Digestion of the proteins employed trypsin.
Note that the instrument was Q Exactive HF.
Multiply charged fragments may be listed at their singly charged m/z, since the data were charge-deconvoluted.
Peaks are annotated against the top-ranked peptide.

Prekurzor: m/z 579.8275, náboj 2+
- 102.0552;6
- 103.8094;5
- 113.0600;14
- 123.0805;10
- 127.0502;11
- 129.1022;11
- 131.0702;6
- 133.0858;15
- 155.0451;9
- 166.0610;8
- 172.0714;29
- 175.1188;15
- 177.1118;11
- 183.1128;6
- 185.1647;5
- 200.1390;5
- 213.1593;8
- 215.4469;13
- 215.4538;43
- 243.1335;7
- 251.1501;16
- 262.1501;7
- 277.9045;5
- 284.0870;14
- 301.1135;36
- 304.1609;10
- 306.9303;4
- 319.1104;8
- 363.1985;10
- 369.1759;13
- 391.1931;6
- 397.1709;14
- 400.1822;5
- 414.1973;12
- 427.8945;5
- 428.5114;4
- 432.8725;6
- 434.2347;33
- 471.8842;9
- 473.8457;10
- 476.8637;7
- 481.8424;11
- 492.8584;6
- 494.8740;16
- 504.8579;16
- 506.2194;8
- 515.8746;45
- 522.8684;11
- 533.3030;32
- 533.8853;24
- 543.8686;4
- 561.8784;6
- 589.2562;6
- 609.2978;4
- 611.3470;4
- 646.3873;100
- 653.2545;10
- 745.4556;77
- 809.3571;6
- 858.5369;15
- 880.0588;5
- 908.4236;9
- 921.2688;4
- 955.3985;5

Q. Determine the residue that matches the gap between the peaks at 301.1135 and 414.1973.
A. Measured gap 113.0838 versus residue mass 113.0841: a match to leucine or isoleucine (L/I).

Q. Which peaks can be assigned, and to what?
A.
y1	175.12
y2	262.15
y3	363.20
y4	434.23
y5	533.30
y6	646.39
y7	745.46
y8	858.54
b2	172.07
b3	301.11
b4	414.20
b2-17	155.05
b3-17	284.09
b4-17	397.17
int(LV-28)	185.16
int(LV)	213.16
int(EL)	243.13
immonium E	102.06

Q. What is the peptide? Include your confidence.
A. GNELVLVATSR - very high

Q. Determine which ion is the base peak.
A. m/z 646.3873 is assigned as y6, that is, the last 6 residues (LVATSR), charge 1+.

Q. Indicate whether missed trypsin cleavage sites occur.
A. Count: 0.